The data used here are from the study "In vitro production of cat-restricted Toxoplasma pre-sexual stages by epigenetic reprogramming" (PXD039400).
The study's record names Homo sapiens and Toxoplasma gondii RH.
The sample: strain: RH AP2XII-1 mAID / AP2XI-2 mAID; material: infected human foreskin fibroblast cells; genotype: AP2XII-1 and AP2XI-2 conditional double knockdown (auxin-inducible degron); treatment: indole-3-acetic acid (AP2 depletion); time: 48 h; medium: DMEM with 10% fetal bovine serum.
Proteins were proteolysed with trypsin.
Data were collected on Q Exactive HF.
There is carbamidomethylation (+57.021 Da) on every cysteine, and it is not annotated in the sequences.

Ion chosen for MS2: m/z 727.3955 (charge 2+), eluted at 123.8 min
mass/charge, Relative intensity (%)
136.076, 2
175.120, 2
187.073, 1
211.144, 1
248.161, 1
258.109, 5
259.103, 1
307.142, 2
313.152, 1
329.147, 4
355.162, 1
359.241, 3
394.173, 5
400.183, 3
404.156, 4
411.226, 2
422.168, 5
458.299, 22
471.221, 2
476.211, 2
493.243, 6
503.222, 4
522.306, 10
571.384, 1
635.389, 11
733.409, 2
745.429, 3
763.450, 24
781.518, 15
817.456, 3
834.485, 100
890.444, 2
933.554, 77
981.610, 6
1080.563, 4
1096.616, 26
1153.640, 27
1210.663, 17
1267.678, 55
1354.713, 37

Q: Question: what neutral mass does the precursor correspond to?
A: Evaluating 2 × (m/z − 1.00728) gives 1452.776 Da.

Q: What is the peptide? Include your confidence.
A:
1) VSGGGYVAQIYAIR (confidence 0.99)

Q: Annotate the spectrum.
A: y7 = 834.485; y8 = 933.554; y12 = 1267.678; y13 = 1354.713; y10 = 1153.640; y9 = 1096.616; y6 = 763.450; y11 = 1210.663; y5 = 635.389; y4 = 522.306; b6-H2O = 503.222; y7-NH3 = 817.456; y3 = 359.241; y1 = 175.120; imm Y = 136.076; int(SGGG) = 259.103
Another precursor seems to contribute: DAAAAAAEPLIPLTK/2 at m/z 726.41, with b2 = 187.073; y2 = 248.161; b3 = 258.109; b4 = 329.147; b5 = 400.183; y4 = 458.299; b6 = 471.221; y5 = 571.384; y7 = 781.518